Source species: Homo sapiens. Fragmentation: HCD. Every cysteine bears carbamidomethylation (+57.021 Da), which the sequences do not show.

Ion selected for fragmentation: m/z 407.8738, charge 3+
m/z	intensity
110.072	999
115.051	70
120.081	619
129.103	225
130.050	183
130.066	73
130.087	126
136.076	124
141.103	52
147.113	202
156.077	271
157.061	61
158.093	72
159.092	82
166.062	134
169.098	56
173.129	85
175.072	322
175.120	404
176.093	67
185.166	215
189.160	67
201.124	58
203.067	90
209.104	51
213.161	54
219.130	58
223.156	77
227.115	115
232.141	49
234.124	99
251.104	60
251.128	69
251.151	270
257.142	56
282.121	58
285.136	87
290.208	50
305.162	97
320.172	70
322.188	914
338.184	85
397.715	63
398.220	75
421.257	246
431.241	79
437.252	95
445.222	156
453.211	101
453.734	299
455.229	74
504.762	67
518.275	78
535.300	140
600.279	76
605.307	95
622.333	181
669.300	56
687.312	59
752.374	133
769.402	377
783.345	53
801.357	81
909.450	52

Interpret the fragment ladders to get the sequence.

Precursor: m/z 407.8738; charge: 3+; neutral mass: 1220.600 Da.

For the y series, read from the C-terminus and start from water plus a proton (19.018):
y1 175.120: +156.102 = R
y2 322.188: +147.068 = F
y3 421.257: +99.069 = V
y4 535.300: +114.043 = N
y5 622.333: +87.033 = S
y6 769.402: +147.069 = F
Remainder from the last y ion to MH+: 452.20 = residues not identified by this step

b ions read from the N-terminal end; the starting point is a proton (1.007):
b2 203.067: +202.060 = a gap that fits A + M, or D + S (order open)
b4 453.211: +250.144 = a gap that fits H + L/I (order open)
b5 600.279: +147.068 = F
b6 687.312: +87.033 = S
b7 801.357: +114.045 = N
From the final b ion to the whole peptide (MH+ minus water): 402.24 = residues not identified by this step

The steps fix [gap 202.060][gap 250.144]FSNVFR, where a mass stands for residues that they leave open.

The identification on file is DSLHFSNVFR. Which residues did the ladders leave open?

The gap of 202.060 is DS, calculated 202.059.
The gap of 250.144 is LH, calculated 250.143.
Peptide mass: 1220.594 Da (calculated).

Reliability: secure, 99%
Annotated peaks: immonium H (110.072), y2 (322.188), immonium F (120.081), y1 (175.120), y6 (769.402), a2 (175.072), y7++ (453.734), internal-LH (251.151), y3 (421.257), y5 (622.333), y7-NH3++ (445.222), y4 (535.300), y6-NH3 (752.374), b4 (453.211), y2-NH3 (305.162), y5-NH3 (605.307), b2 (203.067), internal-HF (285.136), internal-SL-CO (173.129), internal-SLH (338.184), b7 (801.357), y4-NH3 (518.275), internal-LH-CO (223.156), b5 (600.279), internal-LHF (398.220), y1-NH3 (158.093), internal-SLH-H2O (320.172), b6 (687.312), internal-SL (201.124), internal-HF-CO (257.142), b6-H2O (669.300), b7-H2O (783.345)